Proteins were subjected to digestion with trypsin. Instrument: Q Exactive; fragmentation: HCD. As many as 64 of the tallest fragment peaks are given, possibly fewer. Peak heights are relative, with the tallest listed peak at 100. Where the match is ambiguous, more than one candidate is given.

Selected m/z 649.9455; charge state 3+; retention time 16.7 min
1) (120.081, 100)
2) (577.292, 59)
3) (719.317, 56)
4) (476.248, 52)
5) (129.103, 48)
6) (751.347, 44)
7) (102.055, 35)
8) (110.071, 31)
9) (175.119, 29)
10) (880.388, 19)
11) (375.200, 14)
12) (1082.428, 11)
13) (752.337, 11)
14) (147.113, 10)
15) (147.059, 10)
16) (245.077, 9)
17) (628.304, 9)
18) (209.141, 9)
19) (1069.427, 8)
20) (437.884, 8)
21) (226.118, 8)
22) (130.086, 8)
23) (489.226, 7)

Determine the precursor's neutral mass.
The neutral mass is 1946.815 Da, from (m/z − 1.00728) × 3.

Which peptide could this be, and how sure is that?
* KSSADTEFSDEC(pam)TTAER | fairly confident, 90%

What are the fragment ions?
120.081 → F immonium
577.292 → y5
719.317 → b7
476.248 → y4
751.347 → y6
102.055 → E immonium
175.119 → y1
880.388 → y7
375.200 → y3
1082.428 → y9
245.077 → internal-DE
489.226 → b5

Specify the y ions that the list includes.
y1, y3, y4, y5, y6, y7 and y9.